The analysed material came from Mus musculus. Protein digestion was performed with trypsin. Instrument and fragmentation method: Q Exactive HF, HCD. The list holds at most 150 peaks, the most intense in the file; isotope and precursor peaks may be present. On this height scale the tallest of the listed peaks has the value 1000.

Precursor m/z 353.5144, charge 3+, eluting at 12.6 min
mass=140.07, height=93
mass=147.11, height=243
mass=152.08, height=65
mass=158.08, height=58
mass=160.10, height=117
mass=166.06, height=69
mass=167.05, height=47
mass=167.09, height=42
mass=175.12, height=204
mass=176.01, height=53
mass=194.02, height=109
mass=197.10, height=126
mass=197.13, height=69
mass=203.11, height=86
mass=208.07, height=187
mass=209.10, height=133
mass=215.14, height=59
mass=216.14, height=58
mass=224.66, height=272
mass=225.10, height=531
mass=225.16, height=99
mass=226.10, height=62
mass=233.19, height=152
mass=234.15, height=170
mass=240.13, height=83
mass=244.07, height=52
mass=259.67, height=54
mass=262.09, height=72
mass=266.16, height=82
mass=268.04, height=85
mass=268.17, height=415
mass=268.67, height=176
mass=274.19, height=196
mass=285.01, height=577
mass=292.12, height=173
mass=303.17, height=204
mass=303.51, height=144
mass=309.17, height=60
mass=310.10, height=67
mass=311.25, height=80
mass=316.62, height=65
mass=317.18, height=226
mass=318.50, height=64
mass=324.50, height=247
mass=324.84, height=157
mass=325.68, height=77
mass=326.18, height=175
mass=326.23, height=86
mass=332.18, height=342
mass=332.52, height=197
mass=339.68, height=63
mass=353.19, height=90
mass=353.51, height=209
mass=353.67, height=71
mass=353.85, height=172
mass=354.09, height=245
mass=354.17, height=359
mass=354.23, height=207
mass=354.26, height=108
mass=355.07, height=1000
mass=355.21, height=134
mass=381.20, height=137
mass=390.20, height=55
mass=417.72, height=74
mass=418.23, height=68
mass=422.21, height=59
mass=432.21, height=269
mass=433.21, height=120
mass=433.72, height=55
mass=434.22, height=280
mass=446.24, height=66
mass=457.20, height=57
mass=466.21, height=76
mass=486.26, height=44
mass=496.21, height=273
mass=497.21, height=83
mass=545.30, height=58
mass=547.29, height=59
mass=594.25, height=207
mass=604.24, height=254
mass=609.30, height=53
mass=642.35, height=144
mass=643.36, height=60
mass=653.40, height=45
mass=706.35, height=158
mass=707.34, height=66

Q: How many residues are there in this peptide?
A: The peptide is 9 residues long.

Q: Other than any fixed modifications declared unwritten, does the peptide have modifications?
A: Yes. To report: oxidation on M7.

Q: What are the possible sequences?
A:
* SHKPLDM(ox)SK (99%)

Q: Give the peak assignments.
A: 147.11 -> y1, 197.10 -> a2, 216.14 -> y2-H2O, 225.10 -> b2, 226.10 -> b2 M+1, 234.15 -> y2, 324.50 -> y8^3+, 324.84 -> y8^3+ M+1, 332.18 -> precursor-CH4SO^3+, 332.52 -> precursor-CH4SO^3+ M+1, 339.68 -> b6^2+, 353.51 -> precursor^3+, 353.85 -> precursor^3+ M+1, 417.72 -> y7^2+, 432.21 -> y4-CH4SO, 433.21 -> y4-CH4SO M+1, 486.26 -> y8^2+, 496.21 -> y4, 545.30 -> y5-CH4SO, 609.30 -> y5, 642.35 -> y6-CH4SO, 706.35 -> y6